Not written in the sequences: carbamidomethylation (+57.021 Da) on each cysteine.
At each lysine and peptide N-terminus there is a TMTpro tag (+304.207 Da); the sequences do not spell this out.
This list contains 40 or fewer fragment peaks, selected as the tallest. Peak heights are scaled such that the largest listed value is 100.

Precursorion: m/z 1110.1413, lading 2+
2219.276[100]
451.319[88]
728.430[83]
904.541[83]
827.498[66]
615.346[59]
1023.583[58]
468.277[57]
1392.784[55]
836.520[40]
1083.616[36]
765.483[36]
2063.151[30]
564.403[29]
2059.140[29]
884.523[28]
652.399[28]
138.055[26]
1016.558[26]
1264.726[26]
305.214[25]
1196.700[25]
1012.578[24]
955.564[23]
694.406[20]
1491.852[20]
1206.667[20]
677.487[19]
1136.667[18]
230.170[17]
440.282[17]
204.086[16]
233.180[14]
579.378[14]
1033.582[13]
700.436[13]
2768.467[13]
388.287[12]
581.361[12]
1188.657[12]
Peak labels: 305.214 [cleaved tag], 440.282 [a1], 451.319 [y1], 468.277 [b1], 564.403 [y2], 615.346 [b2], 677.487 [y3], 700.436 [a3], 728.430 [b3], 827.498 [b4], 884.523 [b5], 955.564 [b6], 1012.578 [b7], 1023.583 [y6], 1083.616 [b8], 1136.667 [y7], 1196.700 [b9], 1264.726 [y9], 1392.784 [y11], 1491.852 [y12], 2219.276 [p]
Hits:
1. YFLVGAGAIGCELLK, 99%
PTMs: only the fixed ones
Formula: C91[13C]14H169N19[15N]4O26S
Theoretical neutral mass: 2218.2681 Da
Cleavages seen: 12 of 14
Stretches of unproven order: G10-E12

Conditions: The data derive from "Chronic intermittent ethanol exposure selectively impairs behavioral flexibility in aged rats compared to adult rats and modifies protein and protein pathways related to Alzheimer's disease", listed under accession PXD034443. The specimen is from Rattus norvegicus. Sample conditions: material: hippocampus; time: aged (70 weeks old at start); tmt mix: ethanol gavage and water gavage rats; fraction: 21. Enzymatic digestion was performed using trypsin. The measurements were made on Q Exactive HF.